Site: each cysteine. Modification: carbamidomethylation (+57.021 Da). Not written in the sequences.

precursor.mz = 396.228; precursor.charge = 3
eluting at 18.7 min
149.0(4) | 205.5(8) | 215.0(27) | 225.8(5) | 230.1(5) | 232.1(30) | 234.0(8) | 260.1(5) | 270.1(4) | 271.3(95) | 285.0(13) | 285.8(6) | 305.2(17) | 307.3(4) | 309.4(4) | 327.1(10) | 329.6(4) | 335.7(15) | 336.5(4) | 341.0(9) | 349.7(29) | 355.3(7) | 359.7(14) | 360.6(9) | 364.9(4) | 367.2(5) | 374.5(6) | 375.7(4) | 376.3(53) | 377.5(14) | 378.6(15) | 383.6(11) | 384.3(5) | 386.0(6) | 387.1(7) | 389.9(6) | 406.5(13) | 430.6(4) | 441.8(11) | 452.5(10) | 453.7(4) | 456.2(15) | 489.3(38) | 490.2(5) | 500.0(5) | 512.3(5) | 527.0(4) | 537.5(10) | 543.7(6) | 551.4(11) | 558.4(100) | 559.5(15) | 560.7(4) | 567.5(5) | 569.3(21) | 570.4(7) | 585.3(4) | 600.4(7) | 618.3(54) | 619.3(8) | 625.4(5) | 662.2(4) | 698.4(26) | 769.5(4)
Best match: TKEPIEIAASK, probability 99%
Calculated monoisotopic mass: 1185.6605 Da; Species: Acetobacterium wieringae; Precursor neutral mass: 1185.662 Da
Peak labels: 230.1 is b(2) | 234.0 is y(2) | 305.2 is y(3) | 349.7 is b(6)²⁺ | 376.3 is y(4) | 377.5 is y(4) M+1 | 406.5 is b(7)²⁺ | 441.8 is b(8)²⁺ | 456.2 is b(4) | 489.3 is y(5) | 490.2 is y(5) M+1 | 569.3 is b(5) | 570.4 is b(5) M+1 | 600.4 is y(6)-H2O | 618.3 is y(6) | 619.3 is y(6) M+1 | 698.4 is b(6)

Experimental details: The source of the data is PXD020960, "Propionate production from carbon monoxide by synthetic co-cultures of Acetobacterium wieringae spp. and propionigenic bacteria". Organisms in this study: Acetobacterium wieringae and Anaerotignum neopropionicum DSM 3847. Peptides were generated by digestion with trypsin. Spectra were recorded on LTQ Orbitrap using CID fragmentation. MS2 resolution: low (0.5 m/z tolerance).